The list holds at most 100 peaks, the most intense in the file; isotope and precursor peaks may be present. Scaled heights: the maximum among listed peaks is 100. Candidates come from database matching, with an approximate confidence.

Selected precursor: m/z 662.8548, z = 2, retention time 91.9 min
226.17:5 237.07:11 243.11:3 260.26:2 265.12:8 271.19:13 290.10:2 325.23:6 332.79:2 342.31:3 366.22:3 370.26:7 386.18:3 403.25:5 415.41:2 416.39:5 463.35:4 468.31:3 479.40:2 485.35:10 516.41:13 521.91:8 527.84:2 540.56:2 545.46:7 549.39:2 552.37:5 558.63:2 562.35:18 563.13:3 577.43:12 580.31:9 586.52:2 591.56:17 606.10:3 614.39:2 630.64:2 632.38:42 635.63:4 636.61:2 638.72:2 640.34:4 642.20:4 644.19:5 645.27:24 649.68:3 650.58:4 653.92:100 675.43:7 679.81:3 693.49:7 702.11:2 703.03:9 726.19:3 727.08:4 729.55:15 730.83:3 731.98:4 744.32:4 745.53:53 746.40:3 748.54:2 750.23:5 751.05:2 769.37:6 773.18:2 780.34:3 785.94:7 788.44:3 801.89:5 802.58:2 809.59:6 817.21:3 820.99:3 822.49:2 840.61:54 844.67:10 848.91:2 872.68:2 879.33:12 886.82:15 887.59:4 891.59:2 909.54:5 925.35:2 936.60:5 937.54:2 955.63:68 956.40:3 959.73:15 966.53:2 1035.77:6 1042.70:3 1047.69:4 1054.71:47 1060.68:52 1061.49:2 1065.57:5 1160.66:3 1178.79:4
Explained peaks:
- 653.92: p-18^2
- 745.53: y7
- 1060.68: y10
- 632.38: y6
- 562.35: b5-18
- 959.73: y9
- 237.07: a2
- 844.67: y8
- 580.31: b5
- 265.12: b2
- 675.43: b6-18
- 545.46: y5
- 693.49: b6
- 416.39: y4
- 552.37: a5
- 909.54: b8
- 1065.57: b10
- 1178.79: b11
- 463.35: b4-18
- 1042.70: y10-18
- 366.22: b3
- 780.34: b7
- 342.31: y3-17
- 746.40: y7 13C
- 1160.66: b11-18
- 260.26: y2
- 1061.49: y10 13C
- 966.53: b9
- 614.39: y6-18
Ranking:
* TYTDVLSEGVIK: high
Modifications: none; Elemental formula: C59H97N13O21; Calculated monoisotopic mass: 1323.6922 Da; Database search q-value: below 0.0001; Protein match: Glutamate synthase, large subunit (gltB, A0A0H3KEH4); Position in protein: 697-708; Taxon: Staphylococcus aureus; Neutral mass: 1323.695 Da; Stretches of unproven order: T1-Y2

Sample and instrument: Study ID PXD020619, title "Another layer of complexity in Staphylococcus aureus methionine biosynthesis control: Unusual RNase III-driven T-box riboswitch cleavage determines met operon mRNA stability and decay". The sample was taken from Staphylococcus aureus subsp. aureus str. Newman. The peptides result from digestion with trypsin. Ion dissociation was performed by CID. Fragment masses are of low resolution, good to about 0.5 m/z.